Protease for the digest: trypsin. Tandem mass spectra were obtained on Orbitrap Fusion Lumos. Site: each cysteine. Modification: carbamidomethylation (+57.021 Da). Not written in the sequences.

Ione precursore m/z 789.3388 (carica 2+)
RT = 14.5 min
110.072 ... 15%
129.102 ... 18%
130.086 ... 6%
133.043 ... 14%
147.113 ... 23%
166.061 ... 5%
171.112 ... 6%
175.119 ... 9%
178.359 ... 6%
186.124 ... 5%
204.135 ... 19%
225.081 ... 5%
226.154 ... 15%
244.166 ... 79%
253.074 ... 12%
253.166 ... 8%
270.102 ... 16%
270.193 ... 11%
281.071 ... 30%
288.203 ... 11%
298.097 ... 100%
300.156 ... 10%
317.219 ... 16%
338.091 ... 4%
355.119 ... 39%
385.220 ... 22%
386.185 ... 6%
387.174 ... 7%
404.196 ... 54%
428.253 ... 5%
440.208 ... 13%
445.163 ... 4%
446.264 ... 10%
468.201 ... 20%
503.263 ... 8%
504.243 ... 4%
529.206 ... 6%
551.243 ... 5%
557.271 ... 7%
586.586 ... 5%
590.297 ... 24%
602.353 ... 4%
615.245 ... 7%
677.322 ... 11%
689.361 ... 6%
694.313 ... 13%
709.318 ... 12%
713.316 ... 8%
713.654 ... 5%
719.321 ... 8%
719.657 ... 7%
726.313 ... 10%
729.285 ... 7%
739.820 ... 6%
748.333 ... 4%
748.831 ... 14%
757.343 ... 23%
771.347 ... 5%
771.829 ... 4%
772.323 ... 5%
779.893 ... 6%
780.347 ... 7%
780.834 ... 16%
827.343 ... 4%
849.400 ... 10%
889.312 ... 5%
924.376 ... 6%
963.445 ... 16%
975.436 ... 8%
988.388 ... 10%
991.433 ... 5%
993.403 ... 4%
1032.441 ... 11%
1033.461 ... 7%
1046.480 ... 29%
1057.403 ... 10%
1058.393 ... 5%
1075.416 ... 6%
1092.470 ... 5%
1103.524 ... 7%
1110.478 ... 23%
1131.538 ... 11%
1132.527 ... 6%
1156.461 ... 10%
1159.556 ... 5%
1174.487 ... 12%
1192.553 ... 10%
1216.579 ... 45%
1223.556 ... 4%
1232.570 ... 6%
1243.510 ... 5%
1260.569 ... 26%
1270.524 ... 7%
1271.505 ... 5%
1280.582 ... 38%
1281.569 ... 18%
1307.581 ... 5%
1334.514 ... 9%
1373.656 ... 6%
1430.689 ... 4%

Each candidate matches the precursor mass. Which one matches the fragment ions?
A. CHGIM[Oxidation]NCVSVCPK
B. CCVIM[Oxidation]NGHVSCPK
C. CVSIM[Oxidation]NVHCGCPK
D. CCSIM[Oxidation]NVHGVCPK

A
b and y ions with a match: 23 for A, 8 for B, 6 for C and 8 for D.

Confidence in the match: 99%
Peaks accounted for:
- 110.072: imm. H
- 129.102: y1-H2O
- 130.086: y1-NH3
- 133.043: a1
- 147.113: y1
- 171.112: int. GI
- 226.154: y2-H2O
- 244.166: y2
- 270.102: a2
- 298.097: b2
- 355.119: b3
- 386.185: y3-H2O
- 387.174: y3-NH3
- 404.196: y3
- 440.208: a4
- 445.163: b7++
- 468.201: b4
- 503.263: y4
- 529.206: b9-H2O++
- 551.243: b5-CH4SO
- 590.297: y5
- 615.245: b5
- 677.322: y12-CH4SO++
- 689.361: y6
- 709.318: y12++
- 729.285: b6
- 757.343: precursor-CH4SO++
- 780.347: precursor-H2O++
- 780.834: precursor-NH3++
- 849.400: y7
- 889.312: b7
- 963.445: y8
- 988.388: b8
- 1046.480: y9-CH4SO
- 1057.403: b9-H2O
- 1058.393: b9-NH3
- 1075.416: b9
- 1092.470: y9-H2O
- 1110.478: y9
- 1156.461: b10-H2O
- 1159.556: y10-CH4SO
- 1174.487: b10
- 1216.579: y11-CH4SO
- 1223.556: y10
- 1270.524: b11-CH4SO
- 1280.582: y11
- 1334.514: b11